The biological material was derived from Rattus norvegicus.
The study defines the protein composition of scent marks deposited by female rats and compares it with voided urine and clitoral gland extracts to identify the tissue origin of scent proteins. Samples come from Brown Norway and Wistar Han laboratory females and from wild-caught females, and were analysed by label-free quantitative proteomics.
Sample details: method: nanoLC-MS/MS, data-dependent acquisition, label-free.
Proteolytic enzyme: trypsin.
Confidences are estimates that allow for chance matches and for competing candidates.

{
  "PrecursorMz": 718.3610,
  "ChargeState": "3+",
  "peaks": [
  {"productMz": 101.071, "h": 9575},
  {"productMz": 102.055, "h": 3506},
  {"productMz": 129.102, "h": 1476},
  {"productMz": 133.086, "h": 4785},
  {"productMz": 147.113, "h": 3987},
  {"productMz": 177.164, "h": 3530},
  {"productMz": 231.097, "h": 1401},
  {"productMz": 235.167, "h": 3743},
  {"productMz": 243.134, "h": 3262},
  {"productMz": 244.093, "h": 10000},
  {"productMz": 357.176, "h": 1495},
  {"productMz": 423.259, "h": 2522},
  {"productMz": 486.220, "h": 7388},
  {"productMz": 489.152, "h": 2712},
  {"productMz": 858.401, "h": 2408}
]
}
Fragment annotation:
147.11  y(1) +K
423.26  y(3) +YL
244.09  b(2) +[+57.0215]-AD
357.18  b(3) +L
486.22  b(4) +E
858.40  b(7) +MQI
129.10  y(1)-H2O
101.07  a(1)
231.10  internal TE
243.13  internal LE
102.06  imm E
Hits:
#1 [+57.0215]-ADLEMQIESLTEELAYLK (35%)
#2 something else (65%)
Neutral mass: 2152.061 Da